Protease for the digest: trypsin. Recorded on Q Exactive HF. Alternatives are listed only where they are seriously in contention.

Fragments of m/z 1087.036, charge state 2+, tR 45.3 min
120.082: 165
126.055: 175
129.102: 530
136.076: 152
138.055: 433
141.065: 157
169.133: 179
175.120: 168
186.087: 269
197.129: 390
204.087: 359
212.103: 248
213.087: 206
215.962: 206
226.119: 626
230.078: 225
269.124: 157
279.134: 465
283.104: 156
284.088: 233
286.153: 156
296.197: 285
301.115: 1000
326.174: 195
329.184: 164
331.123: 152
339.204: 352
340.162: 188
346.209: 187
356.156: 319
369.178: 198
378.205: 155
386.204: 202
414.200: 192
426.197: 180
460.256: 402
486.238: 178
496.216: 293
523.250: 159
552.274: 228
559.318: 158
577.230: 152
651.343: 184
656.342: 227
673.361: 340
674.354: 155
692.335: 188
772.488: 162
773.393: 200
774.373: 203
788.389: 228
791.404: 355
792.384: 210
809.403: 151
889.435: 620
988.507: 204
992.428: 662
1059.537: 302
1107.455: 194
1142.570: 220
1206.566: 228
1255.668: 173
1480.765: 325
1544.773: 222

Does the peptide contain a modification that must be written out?
Yes, this peptide has oxidation on M10.

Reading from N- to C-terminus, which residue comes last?
Residue: lysine (K).

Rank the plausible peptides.
ANDLTNPQLM[Oxidation]AVTDNVNQAK 99%

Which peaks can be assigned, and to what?
301.115: b3, 889.435: y8, 129.102: y1-H2O, 460.256: y4, 339.204: int(PQL), 673.361: y6, 1480.765: y14-CH4SO, 1059.537: y10, 186.087: b2, 284.088: b3-NH3, 788.389: y7, 1206.566: y11, 656.342: y6-NH3, 1544.773: y14, 988.507: y9, 386.204: a4, 414.200: b4, 340.162: int(NPQ), 346.209: y3, 486.238: int(PQLM[Oxidation]), 1255.668: y12-CH4SO, 329.184: y3-NH3, 559.318: y5, 283.104: b3-H2O, 331.123: int(TDN)

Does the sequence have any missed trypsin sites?
None present.